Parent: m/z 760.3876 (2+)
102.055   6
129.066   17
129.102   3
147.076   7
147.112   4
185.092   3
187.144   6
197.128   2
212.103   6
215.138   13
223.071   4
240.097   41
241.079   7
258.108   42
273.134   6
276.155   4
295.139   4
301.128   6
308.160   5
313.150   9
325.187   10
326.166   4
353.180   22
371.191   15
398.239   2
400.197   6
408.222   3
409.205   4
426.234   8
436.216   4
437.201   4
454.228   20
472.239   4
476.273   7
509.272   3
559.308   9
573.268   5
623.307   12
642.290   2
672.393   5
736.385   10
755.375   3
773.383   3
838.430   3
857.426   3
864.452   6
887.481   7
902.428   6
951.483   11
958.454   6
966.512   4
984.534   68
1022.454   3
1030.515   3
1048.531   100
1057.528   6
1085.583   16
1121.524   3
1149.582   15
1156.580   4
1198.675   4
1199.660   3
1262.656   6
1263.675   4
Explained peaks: 102.06 is a1, 129.10 is y1-18, 147.11 is y1, 185.09 is PS internal, 187.14 is LT-28 internal, 197.13 is LT-18 internal, 215.14 is LT internal, 240.10 is b2-18, 241.08 is b2-17, 258.11 is b2, 276.16 is y2, 295.14 is PSQ-18 internal, 313.15 is PSQ internal, 353.18 is b3-18, 371.19 is b3, 426.23 is PSQI internal, 454.23 is b4-18, 472.24 is b4, 476.27 is y4, 559.31 is y5-64, 573.27 is PSQIM[Oxidation] internal, 623.31 is y5, 672.39 is y6-64, 736.39 is y6, 864.45 is y7, 887.48 is y8-64, 951.48 is y8, 984.53 is y9-64, 1030.52 is y9-18, 1048.53 is y9, 1085.58 is y10-64, 1149.58 is y10, 1262.66 is y11
Peptide matches: {"EQLTPSQIM[Oxidation]SLEK": "high"}
Modified residues: oxidation on M9 | Chemical formula: C64H110N16O24S | Matched intensity: 77% | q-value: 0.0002 | Measured neutral mass: 1518.761 Da

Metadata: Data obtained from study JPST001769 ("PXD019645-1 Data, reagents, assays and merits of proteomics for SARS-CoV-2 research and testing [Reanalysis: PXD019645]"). The protease used was trypsin. Acquired on Orbitrap Fusion Lumos.